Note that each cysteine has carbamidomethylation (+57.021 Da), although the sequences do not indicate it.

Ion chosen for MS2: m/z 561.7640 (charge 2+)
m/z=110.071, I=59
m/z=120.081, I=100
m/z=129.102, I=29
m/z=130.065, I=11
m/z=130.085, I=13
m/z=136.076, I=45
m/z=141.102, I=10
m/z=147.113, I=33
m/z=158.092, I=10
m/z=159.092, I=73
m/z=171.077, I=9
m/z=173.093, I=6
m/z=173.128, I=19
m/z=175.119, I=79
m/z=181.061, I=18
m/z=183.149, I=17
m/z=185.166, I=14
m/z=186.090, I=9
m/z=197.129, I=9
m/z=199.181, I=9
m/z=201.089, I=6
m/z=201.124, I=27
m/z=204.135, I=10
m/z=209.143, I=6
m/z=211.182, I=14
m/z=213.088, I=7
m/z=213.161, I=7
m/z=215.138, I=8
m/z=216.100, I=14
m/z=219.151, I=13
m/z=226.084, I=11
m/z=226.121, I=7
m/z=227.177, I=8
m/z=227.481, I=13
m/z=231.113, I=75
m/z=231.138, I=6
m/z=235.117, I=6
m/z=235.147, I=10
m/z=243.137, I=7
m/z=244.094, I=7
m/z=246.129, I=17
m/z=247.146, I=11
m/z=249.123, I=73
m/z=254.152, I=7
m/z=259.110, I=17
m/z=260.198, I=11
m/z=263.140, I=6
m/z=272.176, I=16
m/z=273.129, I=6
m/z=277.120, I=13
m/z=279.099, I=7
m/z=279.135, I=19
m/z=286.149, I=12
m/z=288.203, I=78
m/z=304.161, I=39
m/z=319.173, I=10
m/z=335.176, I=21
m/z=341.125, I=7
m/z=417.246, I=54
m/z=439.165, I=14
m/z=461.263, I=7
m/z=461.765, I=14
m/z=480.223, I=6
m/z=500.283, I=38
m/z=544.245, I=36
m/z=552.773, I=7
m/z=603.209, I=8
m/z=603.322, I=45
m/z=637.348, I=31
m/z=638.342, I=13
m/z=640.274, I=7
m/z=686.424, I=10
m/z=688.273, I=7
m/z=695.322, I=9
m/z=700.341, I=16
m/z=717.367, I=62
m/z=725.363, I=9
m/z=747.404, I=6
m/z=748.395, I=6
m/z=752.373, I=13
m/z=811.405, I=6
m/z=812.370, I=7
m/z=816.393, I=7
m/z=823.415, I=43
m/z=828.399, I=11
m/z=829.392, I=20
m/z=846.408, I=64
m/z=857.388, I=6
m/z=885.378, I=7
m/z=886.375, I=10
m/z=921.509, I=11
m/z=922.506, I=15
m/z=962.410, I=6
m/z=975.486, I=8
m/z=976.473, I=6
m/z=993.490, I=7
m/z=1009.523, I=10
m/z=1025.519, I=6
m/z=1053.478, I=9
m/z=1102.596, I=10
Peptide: EFENWLER
ID confidence: almost certain
Mods: none | Elemental formula: C51H71N13O16 | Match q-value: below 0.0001 | Residues the ladder does not order: E1-F2
Peak identities:
120.081  immonium F
158.092  y1-NH3
159.092  immonium W
175.119  y1
249.123  a2
259.110  b2-H2O
277.120  b2
286.149  y2-H2O
304.161  y2
417.246  y3
603.322  y4
688.273  b5-H2O
700.341  y5-NH3
717.367  y5
828.399  y6-H2O
829.392  y6-NH3
846.408  y6

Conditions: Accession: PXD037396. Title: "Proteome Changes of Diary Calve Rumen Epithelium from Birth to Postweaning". This one is from Bos taurus. Sample details: strain: Holstein; material: rumen epithelium. Digested with trypsin. Acquisition details: instrument Q Exactive HF, fragmentation HCD.